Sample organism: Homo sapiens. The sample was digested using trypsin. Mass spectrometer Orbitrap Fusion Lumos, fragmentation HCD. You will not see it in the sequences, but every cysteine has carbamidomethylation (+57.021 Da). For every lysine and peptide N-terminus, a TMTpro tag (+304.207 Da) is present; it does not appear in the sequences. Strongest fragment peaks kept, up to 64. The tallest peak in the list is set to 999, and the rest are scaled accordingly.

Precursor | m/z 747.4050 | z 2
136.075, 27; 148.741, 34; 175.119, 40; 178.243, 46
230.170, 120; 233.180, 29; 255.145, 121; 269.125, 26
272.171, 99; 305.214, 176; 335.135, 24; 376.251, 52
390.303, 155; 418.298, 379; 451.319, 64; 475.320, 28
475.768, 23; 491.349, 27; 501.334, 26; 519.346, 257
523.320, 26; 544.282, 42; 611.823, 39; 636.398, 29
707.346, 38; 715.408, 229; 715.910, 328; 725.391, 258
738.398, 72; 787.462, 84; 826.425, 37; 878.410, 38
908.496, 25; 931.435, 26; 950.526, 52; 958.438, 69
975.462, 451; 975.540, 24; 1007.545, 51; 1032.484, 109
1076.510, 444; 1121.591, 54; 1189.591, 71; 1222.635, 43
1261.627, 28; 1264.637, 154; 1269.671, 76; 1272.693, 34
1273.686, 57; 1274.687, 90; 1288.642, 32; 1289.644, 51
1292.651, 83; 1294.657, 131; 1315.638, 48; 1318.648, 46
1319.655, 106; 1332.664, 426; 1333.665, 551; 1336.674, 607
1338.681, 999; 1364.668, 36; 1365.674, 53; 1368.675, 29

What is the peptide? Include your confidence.
- ITPGNYGNTPR [almost certain, 99%]

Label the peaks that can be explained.
136.075 is imm Y, 175.119 is y(1), 255.145 is y(2)-NH3, 269.125 is internal PGN, 272.171 is y(2), 305.214 is whole tag, 335.135 is internal GNY, 390.303 is a(1), 418.298 is b(1), 491.349 is a(2), 501.334 is b(2)-H2O, 519.346 is b(2), 544.282 is y(5), 707.346 is y(6), 738.398 is p-H2O 2+, 787.462 is b(5), 878.410 is y(8), 950.526 is b(6), 958.438 is y(9)-NH3, 975.462 is y(9), 1007.545 is b(7), 1076.510 is y(10), 1121.591 is b(8), 1222.635 is b(9)

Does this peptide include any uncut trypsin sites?
No missed cleavages.

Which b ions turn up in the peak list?
b1, b2, b5, b6, b7, b8 and b9.

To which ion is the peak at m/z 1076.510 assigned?
m/z 1076.510 is labelled y(10), which refers to the last 10 residues (TPGNYGNTPR), charge 1+.

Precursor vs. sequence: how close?
The error is -0.3 ppm relative to the theoretical m/z of 747.4052.